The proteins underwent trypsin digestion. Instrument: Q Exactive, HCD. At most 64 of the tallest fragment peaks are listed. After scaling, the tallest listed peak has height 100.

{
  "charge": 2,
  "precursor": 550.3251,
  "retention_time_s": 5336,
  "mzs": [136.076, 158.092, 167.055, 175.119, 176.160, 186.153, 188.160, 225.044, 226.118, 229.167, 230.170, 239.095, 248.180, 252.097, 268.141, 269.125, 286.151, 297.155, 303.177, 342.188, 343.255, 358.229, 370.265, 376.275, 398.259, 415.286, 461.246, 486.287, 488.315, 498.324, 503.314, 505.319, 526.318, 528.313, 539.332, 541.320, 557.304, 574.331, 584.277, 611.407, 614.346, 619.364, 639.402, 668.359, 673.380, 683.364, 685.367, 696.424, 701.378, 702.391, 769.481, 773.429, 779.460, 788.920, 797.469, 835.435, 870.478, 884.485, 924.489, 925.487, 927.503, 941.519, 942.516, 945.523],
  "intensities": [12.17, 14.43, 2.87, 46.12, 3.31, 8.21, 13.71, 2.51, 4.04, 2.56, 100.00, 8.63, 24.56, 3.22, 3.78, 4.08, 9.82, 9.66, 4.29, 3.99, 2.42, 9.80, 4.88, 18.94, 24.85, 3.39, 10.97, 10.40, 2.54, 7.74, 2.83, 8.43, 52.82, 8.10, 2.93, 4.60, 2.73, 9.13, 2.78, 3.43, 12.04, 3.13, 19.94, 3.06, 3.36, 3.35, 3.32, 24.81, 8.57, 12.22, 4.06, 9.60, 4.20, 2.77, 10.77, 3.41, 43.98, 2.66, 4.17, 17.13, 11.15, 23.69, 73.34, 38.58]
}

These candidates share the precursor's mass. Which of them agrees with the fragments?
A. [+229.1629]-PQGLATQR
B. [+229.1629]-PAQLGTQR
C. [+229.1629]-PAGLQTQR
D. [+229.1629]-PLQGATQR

B

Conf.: 99%
Fragment assignments: 158.092 -> y1-NH3; 175.119 -> y1; 230.170 -> cleaved tag; 286.151 -> y2-NH3; 303.177 -> y2; 370.265 -> a2; 398.259 -> b2; 461.246 -> y4; 498.324 -> a3; 526.318 -> b3; 541.320 -> p-H2O^2+; 557.304 -> y5-NH3; 574.331 -> y5; 611.407 -> a4; 639.402 -> b4; 685.367 -> y6-NH3; 696.424 -> b5; 702.391 -> y6; 769.481 -> a6; 773.429 -> y7; 779.460 -> b6-H2O; 797.469 -> b6